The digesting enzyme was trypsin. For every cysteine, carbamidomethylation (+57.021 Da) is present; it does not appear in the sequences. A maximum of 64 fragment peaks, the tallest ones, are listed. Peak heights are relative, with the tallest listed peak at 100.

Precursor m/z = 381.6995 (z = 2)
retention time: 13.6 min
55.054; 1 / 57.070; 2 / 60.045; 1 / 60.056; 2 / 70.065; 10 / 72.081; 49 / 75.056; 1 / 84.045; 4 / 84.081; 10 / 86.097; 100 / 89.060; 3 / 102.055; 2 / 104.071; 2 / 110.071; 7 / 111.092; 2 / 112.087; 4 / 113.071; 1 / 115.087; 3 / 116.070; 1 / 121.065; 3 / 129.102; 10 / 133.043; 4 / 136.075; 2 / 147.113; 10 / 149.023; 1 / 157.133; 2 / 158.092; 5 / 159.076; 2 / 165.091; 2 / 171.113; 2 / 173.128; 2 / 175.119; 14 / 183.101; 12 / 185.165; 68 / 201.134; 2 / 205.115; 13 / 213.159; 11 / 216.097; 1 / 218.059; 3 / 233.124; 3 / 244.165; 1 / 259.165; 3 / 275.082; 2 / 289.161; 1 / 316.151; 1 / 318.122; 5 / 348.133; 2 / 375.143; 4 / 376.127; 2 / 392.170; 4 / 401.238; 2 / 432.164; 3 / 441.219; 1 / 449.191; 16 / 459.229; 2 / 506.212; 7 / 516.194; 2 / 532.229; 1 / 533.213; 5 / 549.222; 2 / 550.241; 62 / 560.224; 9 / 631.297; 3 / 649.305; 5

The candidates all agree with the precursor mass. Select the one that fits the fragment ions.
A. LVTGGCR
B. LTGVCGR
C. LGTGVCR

A, which is LVTGGCR. Series b and y, matched ions: 6 for A, 3 for B and 3 for C.

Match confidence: 99%
What each peak is:
ion	m/z
y1	175.12
y3	392.17
y4	449.19
y5	550.24
y6	649.31
b2	213.16
y1-17	158.09
y2-17	318.12
y3-17	375.14
y4-17	432.16
y5-18	532.23
y5-17	533.21
y6-18	631.30
y6-18(2+)	316.15
a2	185.17
internal TG	159.08
internal TGG	216.10
internal GC	218.06
internal GGC	275.08
internal TGGC	376.13
imm V	72.08
imm L/I	86.10
imm R-17	112.09
imm C(cam)	133.04